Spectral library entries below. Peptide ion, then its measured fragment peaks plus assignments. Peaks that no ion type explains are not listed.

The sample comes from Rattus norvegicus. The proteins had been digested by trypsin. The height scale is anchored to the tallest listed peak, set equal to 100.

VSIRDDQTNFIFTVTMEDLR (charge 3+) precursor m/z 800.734
101.071 (12) [imm. Q]
102.055 (9) [imm. E]
120.081 (100) [imm. F]
175.119 (24) [y1]
187.108 (6) [b2]
288.203 (40) [y2]
300.191 (6) [b3]
588.784 (8) [b10++]
663.310 (6) [y5]
686.343 (8) [b6]
764.357 (17) [y6]
814.406 (7) [b7]
863.425 (8) [y7]
964.475 (15) [y8]
1029.495 (17) [b9]
1111.546 (22) [y9]
1148.567 (11) [a10]
1176.564 (13) [b10]
1224.623 (5) [y10]
P(correct): 99%

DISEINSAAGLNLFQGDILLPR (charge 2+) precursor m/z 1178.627
120.081 (8) [imm. F]
175.119 (29) [y1]
201.123 (60) [a2]
217.081 (28) [internal SE]
229.118 (43) [b2]
255.144 (13) [y2-NH3]
272.171 (100) [y2]
298.139 (27) [b3-H2O]
330.165 (8) [internal ISE]
385.255 (31) [y3]
427.181 (31) [b4-H2O]
445.191 (34) [b4]
498.338 (18) [y4]
611.422 (40) [y5]
783.469 (19) [y7]
911.524 (17) [y8]
1058.593 (28) [y9]
1285.719 (26) [y11]
1455.825 (50) [y13]
1526.857 (28) [y14]
1684.918 (15) [y16]
1798.965 (17) [y17]
P(correct): 99%

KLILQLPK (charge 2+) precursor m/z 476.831
101.071 (15) [imm. Q]
101.107 (7) [a1]
129.102 (100) [y1-H2O]
130.086 (14) [y1-NH3]
147.112 (23) [y1]
224.175 (5) [b2-H2O]
225.159 (6) [b2-NH3]
226.154 (11) [y2-H2O]
242.185 (3) [b2]
244.165 (56) [y2]
355.265 (4) [b3]
357.248 (9) [y3]
468.316 (12) [precursor-NH3++]
468.352 (4) [b4]
598.390 (6) [y5]
711.473 (12) [y6]
824.558 (6) [y7]
P(correct): 99%

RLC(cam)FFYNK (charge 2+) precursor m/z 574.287
101.107 (4) [imm. K]
112.087 (5) [imm. R-NH3]
120.081 (88) [imm. F]
129.102 (100) [y1-H2O]
130.086 (34) [y1-NH3]
133.043 (7) [imm. C(cam)]
136.075 (76) [imm. Y]
147.112 (32) [y1]
244.128 (13) [y2-NH3]
253.165 (5) [b2-NH3]
261.155 (12) [y2]
278.113 (4) [internal YN]
413.196 (5) [b3-NH3]
430.221 (16) [b3]
549.295 (20) [a4]
577.290 (25) [b4]
696.363 (33) [a5]
707.328 (5) [b5-NH3]
724.357 (30) [b5]
859.425 (28) [a6]
887.421 (10) [b6]
973.470 (5) [a7]
1001.464 (6) [b7]
P(correct): 99%

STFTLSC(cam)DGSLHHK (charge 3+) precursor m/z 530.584
110.071 (56) [imm. H]
120.081 (100) [imm. F]
129.102 (26) [y1-H2O]
130.086 (17) [y1-NH3]
133.043 (14) [imm. C(cam)]
147.113 (19) [y1]
161.092 (34) [a2]
171.076 (12) [b2-H2O]
187.144 (32) [internal TL-CO]
189.087 (18) [b2]
215.138 (10) [internal TL]
221.128 (30) [internal TF-CO]
231.113 (15) [internal TF-H2O]
249.123 (16) [internal TF]
258.144 (4) [internal GSL]
266.161 (14) [y2-H2O]
275.124 (9) [internal HH]
284.172 (17) [y2]
421.230 (13) [y3]
520.731 (14) [y9++]
678.367 (13) [y6]
793.392 (11) [y7]
1040.454 (17) [y9]
P(correct): 99%